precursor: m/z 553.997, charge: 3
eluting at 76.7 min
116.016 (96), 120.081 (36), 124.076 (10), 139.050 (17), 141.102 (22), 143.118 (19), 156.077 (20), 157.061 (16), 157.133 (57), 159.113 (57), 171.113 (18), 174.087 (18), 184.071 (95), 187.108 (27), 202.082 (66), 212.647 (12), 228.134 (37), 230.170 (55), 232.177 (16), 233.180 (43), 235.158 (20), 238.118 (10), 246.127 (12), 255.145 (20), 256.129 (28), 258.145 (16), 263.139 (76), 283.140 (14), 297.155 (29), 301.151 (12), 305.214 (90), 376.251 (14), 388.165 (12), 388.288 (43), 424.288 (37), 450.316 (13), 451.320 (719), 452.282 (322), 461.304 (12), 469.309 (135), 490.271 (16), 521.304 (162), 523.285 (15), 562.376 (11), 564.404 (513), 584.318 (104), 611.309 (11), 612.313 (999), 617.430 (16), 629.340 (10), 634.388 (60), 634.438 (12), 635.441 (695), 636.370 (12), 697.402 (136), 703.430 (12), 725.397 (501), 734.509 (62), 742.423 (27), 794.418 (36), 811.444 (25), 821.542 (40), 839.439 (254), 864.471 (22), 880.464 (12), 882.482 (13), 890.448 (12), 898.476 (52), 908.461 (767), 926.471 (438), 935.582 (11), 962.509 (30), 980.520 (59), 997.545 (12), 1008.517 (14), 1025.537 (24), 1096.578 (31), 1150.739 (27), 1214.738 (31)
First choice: (+304.21)-FC(+57.02)INSVALK(+304.21) [very high, 99%]
Modified residues: a TMTpro tag on the N-terminus, carbamidomethylation on C2 and a TMTpro tag on K9
Chemical formula: C63[13C]14H128N14[15N]4O19S
Bond coverage: 8 of 8
From protein: Methionine-R-sulfoxide reductase B2, mitochondrial (Msrb2, Q4FZX5)
Organism: Rattus norvegicus
Measured neutral mass: 1658.969 Da
Residues whose order the peaks leave open: none
Ion assignments: Imm-F = 120.08 | int VA-CO = 143.12 | int SV-CO = 159.11 | int VA = 171.11 | int NS-CO = 174.09 | int NS-H2O = 184.07 | int SV = 187.11 | int NS = 202.08 | int IN = 228.13 | int SVA = 258.15 | int NSV-H2O = 283.14 | int NSV = 301.15 | tag ion = 305.21 | int C(+57.02)IN = 388.17 | a1 = 424.29 | y1 = 451.32 | b1 = 452.28 | y2 = 564.40 | a2 = 584.32 | b2 = 612.31 | y3-H2O = 617.43 | y3 = 635.44 | a3 = 697.40 | b3 = 725.40 | y4 = 734.51 | a4 = 811.44 | y5 = 821.54 | b4 = 839.44 | a5 = 898.48 | b5-H2O = 908.46 | b5 = 926.47 | y6 = 935.58 | a6 = 997.55 | b6-NH3 = 1008.52 | b6 = 1025.54 | b7 = 1096.58

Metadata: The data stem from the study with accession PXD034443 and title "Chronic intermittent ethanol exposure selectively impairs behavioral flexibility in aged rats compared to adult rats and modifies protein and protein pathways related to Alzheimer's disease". Species sampled: Rattus norvegicus. Conditions of this sample: material: hippocampus; time: aged (70 weeks old at start); tmt mix: ethanol gavage and water gavage rats; fraction: 20. Peptides were produced with trypsin as the protease. Which instrument? Q Exactive HF.